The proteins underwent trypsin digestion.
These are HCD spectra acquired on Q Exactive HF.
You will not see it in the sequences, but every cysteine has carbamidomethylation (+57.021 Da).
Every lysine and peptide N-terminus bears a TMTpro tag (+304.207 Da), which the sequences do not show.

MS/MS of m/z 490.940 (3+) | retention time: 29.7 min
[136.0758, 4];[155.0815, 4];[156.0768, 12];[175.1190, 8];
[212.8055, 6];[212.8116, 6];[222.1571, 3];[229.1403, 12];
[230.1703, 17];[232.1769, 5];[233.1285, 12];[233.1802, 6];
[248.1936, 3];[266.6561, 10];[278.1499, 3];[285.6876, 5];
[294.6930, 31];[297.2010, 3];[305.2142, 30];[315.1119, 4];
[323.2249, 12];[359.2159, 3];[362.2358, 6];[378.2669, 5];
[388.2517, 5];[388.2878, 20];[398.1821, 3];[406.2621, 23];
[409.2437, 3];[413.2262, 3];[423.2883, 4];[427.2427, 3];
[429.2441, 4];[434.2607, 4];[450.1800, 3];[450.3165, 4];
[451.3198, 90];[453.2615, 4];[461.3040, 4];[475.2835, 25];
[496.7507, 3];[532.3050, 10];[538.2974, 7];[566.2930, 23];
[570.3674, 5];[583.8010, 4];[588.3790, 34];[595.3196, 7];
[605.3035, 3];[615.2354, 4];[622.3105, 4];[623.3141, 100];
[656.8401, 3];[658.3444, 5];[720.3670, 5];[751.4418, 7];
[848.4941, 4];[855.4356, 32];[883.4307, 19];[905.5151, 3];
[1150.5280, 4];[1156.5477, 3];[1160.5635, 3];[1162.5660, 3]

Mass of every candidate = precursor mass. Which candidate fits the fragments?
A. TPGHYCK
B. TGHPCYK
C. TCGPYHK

Choice C (TCGPYHK). The counts of b and y ions that match are 2 for A, 2 for B and 12 for C.

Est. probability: 99%
Interpreted peaks: 136.0758 (imm. Y); 155.0815 (int GP); 294.6930 (y2²⁺); 305.2142 (tag ion); 315.1119 (int CGP); 378.2669 (a1); 398.1821 (int PYH); 406.2621 (b1); 451.3198 (y1); 453.2615 (y5²⁺); 538.2974 (a2); 566.2930 (b2); 570.3674 (y2-H2O); 588.3790 (y2); 595.3196 (a3); 605.3035 (b3-H2O); 623.3141 (b3); 720.3670 (b4); 751.4418 (y3); 848.4941 (y4); 855.4356 (a5); 883.4307 (b5); 905.5151 (y5)